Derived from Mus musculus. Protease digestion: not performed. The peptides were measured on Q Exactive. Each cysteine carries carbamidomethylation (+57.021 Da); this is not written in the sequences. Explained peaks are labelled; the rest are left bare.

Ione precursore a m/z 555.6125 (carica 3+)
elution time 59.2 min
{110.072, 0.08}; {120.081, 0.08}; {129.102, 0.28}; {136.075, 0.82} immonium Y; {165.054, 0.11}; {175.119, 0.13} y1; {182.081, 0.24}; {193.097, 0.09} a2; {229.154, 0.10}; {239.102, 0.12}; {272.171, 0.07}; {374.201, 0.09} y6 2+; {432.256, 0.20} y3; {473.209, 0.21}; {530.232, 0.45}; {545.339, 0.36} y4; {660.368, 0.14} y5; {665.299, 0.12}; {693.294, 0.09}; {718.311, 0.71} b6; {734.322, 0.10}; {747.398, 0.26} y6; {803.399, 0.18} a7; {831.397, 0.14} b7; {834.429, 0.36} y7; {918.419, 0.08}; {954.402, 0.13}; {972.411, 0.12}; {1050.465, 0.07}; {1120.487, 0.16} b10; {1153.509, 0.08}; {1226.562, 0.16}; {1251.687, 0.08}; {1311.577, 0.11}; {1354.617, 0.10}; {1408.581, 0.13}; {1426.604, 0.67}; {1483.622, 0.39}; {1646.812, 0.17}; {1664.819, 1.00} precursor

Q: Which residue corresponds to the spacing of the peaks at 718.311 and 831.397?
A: The gap is 113.086, which matches leucine or isoleucine (L/I), residue mass 113.084.

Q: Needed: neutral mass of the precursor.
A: Using (m/z − 1.00728) × 3, the mass is 1663.816 Da.

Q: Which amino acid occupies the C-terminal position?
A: R (arginine).

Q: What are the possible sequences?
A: YGREPDLSSDIKER
Conf.: secure, 99%
Probably mixed in: RGGSDGYGSGRGFGDGY (3+), giving y1 182.08, y2 239.10, b5 473.21, b6 530.23, b7 693.29, y10 972.41, b11 1050.47, b14 1311.58, b15 1426.60, b16 1483.62